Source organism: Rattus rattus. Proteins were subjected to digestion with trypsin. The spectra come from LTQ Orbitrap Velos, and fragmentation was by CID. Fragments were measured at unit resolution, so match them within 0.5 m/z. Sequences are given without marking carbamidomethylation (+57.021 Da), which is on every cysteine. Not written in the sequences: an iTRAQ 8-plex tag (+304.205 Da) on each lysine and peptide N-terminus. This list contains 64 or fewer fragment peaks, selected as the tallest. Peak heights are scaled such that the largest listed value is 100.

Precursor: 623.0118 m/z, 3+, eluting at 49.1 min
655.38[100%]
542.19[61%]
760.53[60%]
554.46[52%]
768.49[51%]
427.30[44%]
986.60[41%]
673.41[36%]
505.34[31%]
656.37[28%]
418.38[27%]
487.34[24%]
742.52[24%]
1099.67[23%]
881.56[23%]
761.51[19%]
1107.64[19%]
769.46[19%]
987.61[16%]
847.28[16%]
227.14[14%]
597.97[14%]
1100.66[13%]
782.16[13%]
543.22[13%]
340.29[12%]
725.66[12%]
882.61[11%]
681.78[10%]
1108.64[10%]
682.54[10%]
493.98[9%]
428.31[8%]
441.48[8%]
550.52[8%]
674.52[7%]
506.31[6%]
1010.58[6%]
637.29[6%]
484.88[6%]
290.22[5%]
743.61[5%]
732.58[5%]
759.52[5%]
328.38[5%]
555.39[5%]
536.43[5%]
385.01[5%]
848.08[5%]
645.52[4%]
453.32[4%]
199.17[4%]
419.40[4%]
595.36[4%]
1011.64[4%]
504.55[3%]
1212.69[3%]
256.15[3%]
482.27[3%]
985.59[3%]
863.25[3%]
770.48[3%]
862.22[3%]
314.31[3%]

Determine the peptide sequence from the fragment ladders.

Precursor: m/z 623.0118; charge: 3+; neutral mass: 1866.014 Da.

y ions, from the C-terminus, starting at water plus a proton (19.018):
y2 290.22: +271.20 = a gap that may be D + R (this step gives no order)
y3 427.30: +137.08 = H
y4 542.19: +114.89 = D
y5 655.38: +113.19 = L/I
y6 768.49: +113.11 = L/I
y7 881.56: +113.07 = L/I
y8 1010.58: +129.02 = E
y9 1107.64: +97.06 = P
Subtracting the last y ion from MH+: 759.38 = a gap (residues unknown)

b series, read from the N-terminus, beginning at a proton (1.007):
b1 418.38: +417.37 = L/I with the terminal +304.21
b2 505.34: +86.96 = S
b4 673.41: +168.07 = a gap that may be A + P (this step gives no order)
b5 760.53: +87.12 = S
b7 986.60: +226.07 = a gap that may be E + P, or L/I + L/I (this step gives no order)
b8 1099.67: +113.07 = L/I
b9 1212.69: +113.02 = L/I

The steps fix LS[168.07 Da]SPELLLDH[271.20 Da], where a mass stands for residues that they leave open. L is written for L/I.

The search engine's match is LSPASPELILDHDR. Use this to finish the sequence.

Gap 168.07 -> PA (168.090)
Gap 271.20 -> DR (271.128)
The whole peptide comes to 1866.015 Da, against 1866.014 measured.

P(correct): 99%
Peaks accounted for:
- 290.22: y2
- 427.30: y3
- 542.19: y4
- 655.38: y5
- 768.49: y6
- 385.01: y6 2+
- 881.56: y7
- 441.48: y7 2+
- 1010.58: y8
- 1107.64: y9
- 554.46: y9 2+
- 681.78: y12 2+
- 725.66: y13 2+
- 418.38: b1
- 505.34: b2
- 673.41: b4
- 760.53: b5
- 986.60: b7
- 493.98: b7 2+
- 1099.67: b8
- 550.52: b8 2+
- 1212.69: b9
- 847.28: b13 2+
- 637.29: y5-H2O
- 487.34: b2-H2O
- 742.52: b5-H2O
- 484.88: b7-H2O 2+
- 645.52: a4
- 597.97: y10 2+ or b9-H2O 2+
- 419.40: b1 iso1
- 428.31: y3 iso1
- 506.31: b2 iso1
- 543.22: y4 iso1
- 656.37: y5 iso1
- 674.52: b4 iso1
- 743.61: b5-H2O iso1
- 761.51: b5 iso1
- 769.46: y6 iso1
- 882.61: y7 iso1
- 987.61: b7 iso1
- 1011.64: y8 iso1
- 1100.66: b8 iso1
- 1108.64: y9 iso1